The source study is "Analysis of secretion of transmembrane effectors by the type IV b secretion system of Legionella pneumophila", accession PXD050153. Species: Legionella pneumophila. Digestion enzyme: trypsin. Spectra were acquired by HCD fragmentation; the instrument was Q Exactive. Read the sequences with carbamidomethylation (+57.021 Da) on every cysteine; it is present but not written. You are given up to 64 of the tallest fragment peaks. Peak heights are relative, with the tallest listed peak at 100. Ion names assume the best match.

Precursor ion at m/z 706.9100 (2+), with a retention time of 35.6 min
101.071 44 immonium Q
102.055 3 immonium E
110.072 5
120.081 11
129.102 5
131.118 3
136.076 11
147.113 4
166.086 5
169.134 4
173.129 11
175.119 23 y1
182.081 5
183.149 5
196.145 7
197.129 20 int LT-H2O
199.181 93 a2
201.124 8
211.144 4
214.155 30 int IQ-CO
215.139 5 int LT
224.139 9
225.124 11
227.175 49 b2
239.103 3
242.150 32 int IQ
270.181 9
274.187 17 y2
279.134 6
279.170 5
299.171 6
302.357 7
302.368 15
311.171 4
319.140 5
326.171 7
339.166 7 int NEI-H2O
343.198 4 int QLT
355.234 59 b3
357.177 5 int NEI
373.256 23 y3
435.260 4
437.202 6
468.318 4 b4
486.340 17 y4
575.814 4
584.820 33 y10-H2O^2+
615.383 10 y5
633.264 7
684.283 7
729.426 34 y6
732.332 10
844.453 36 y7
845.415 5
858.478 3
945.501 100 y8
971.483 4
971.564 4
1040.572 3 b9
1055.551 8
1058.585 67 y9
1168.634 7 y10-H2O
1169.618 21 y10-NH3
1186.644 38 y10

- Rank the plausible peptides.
  1. LIQLTDNEIVVR	near certain

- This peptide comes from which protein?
  DUF4442 domain-containing protein (JBK99_08360, A0AAN5TAH2), residues 29 to 40; the same sequence is also encoded elsewhere (other genes: 3).

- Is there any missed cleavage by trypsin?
  Missed sites: 0.